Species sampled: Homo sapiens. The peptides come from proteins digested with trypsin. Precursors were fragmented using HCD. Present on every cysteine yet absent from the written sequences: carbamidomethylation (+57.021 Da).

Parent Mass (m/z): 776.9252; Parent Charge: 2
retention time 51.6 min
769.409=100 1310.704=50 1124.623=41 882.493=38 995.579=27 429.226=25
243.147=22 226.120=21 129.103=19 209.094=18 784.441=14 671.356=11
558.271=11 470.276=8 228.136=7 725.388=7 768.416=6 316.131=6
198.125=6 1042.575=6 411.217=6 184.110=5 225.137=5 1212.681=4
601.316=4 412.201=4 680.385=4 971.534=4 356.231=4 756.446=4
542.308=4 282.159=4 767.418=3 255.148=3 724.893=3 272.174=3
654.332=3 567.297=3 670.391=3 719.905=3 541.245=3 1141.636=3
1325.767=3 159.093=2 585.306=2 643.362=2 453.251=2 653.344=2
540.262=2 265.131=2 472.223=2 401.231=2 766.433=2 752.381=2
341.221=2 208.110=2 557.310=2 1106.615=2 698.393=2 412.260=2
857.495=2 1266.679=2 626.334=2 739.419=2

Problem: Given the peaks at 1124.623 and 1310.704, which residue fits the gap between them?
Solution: Measured gap 186.081 versus residue mass 186.079: a match to tryptophan (W).

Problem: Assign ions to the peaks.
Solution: 159.093 = W immonium, 225.137 = b2-H2O, 226.120 = b2-NH3, 243.147 = b2, 255.148 = y2-NH3, 272.174 = y2, 316.131 = int(WE), 401.231 = a3, 411.217 = b3-H2O, 412.201 = b3-NH3, 429.226 = b3, 453.251 = y4-NH3, 470.276 = y4, 540.262 = b4-H2O, 541.245 = b4-NH3, 557.310 = int(KWEI), 558.271 = b4, 601.316 = y5, 643.362 = a5, 653.344 = b5-H2O, 654.332 = b5-NH3, 671.356 = b5, 719.905 = y12²⁺, 752.381 = y7-NH3, 756.446 = a6, 766.433 = b6-H2O, 767.418 = b6-NH3, 768.416 = parent-NH3²⁺, 769.409 = y7, 784.441 = b6, 882.493 = y8, 995.579 = y9, 1106.615 = y10-H2O, 1124.623 = y10, 1310.704 = y11

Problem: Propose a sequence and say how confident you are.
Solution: NKWEILPAMPTPR
Confidence: 0.99
Could also be: n/a

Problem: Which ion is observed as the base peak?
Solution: The peak at m/z 769.409 is the ion y7, which here means the last 7 residues (PAMPTPR), charge 1+.

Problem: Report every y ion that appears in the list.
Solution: y2, y4, y5, y7, y8, y9, y10, y11 and y12.